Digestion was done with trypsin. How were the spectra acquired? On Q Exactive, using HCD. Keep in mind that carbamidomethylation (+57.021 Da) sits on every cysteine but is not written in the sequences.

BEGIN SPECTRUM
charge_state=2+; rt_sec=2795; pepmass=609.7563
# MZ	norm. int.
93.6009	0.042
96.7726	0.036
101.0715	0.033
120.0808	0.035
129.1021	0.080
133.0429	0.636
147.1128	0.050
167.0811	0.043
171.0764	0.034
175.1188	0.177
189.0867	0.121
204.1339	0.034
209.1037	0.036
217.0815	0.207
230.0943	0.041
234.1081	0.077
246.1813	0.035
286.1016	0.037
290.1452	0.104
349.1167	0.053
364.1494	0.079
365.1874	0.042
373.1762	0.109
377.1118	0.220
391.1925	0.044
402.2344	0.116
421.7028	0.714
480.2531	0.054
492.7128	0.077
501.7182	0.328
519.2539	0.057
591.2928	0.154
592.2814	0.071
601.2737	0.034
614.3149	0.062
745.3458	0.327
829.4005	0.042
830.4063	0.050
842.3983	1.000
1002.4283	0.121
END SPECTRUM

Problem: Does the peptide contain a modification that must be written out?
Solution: None.

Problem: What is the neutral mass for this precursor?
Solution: Multiplying (m/z − 1.00728) by 2 gives a neutral mass of 1217.498 Da.

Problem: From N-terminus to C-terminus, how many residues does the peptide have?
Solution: 10 residues.

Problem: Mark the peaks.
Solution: 175.1188 y1+ +R; 391.1925 y3+ +SE; 519.2539 y4+ +Q; 745.3458 y6+ +PE; 373.1762 y6++; 842.3983 y7+ +P; 421.7028 y7++; 1002.4283 y8+ +C; 501.7182 y8++; 217.0815 b2+ +SE; 377.1118 b3+ +C; 492.7128 y8-H2O++; 189.0867 a2+; 349.1167 a3+; 101.0715 immonium Q; 133.0429 immonium C(cam)

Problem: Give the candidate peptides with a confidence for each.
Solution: SECPPEQSER - 0.99